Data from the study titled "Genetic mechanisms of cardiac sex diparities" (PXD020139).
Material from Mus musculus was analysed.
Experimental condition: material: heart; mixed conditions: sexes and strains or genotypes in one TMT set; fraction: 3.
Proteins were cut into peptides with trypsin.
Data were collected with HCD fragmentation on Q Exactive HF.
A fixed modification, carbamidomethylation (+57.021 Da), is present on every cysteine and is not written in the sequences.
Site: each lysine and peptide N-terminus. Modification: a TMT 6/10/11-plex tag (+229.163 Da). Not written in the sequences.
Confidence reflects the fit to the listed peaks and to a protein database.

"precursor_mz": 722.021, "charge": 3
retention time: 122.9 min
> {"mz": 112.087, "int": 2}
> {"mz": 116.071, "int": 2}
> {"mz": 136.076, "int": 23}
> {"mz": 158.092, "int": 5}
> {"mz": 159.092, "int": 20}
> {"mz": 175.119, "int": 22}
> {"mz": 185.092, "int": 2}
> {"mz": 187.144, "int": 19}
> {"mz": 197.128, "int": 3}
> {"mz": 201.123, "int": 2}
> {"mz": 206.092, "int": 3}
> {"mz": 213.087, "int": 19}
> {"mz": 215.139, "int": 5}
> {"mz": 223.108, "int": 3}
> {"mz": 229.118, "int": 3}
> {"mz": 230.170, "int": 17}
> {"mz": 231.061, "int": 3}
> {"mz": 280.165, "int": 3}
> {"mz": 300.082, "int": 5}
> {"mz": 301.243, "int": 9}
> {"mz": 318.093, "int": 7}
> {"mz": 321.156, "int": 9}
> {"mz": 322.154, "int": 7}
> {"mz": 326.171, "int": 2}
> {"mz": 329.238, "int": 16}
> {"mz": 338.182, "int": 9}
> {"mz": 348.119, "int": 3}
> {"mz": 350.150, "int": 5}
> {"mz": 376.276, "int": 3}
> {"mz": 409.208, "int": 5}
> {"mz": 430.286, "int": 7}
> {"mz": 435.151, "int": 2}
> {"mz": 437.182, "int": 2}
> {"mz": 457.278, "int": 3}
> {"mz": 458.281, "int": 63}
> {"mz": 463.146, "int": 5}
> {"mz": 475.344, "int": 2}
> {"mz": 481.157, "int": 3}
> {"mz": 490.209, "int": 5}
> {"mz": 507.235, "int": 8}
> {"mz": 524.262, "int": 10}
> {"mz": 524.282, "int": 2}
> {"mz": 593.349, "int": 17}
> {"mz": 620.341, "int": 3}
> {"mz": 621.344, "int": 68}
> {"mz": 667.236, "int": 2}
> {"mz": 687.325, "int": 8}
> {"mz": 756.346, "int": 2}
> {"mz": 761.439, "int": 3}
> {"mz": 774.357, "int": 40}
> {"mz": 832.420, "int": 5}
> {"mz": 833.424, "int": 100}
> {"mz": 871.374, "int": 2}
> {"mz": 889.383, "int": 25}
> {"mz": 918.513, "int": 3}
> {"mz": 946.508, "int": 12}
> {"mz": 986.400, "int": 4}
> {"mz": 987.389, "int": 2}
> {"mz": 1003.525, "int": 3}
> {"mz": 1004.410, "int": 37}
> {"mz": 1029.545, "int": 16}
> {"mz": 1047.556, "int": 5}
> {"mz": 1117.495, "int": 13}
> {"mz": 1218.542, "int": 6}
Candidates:
  VEYPDLTIDDSYWYR (confident)
Molecular formula: C98[13C]4H143N20[15N]O31; Protein: Laminin subunit alpha-2 (Lama2, Q60675); Location: 2213-2227; Taxon: Mus musculus
Explained peaks: 112.087 R-NH3 immonium, 136.076 Y immonium, 158.092 y1-NH3, 159.092 W immonium, 175.119 y1, 185.092 internal-PD-CO, 187.144 internal-LT-CO, 197.128 internal-LT-H2O, 201.123 internal-DL-CO, 213.087 internal-PD, 215.139 internal-LT, 229.118 internal-DL, 230.170 intact tag, 231.061 internal-DD, 300.082 internal-DDS-H2O, 301.243 a1, 318.093 internal-DDS, 321.156 y2-NH3, 322.154 internal-YW-CO, 326.171 internal-PDL, 329.238 b1, 338.182 y2, 350.150 internal-YW, 430.286 a2, 437.182 internal-SYW, 458.281 b2, 481.157 internal-DDSY, 507.235 y3-NH3, 524.262 y3, 593.349 a3, 621.344 b3, 687.325 y4, 756.346 y5-H2O, 774.357 y5, 833.424 b5, 871.374 y6-H2O, 889.383 y6, 918.513 a6, 946.508 b6, 986.400 y7-H2O, 987.389 y7-NH3, 1004.410 y7, 1029.545 b7-H2O, 1047.556 b7, 1117.495 y8, 1218.542 y9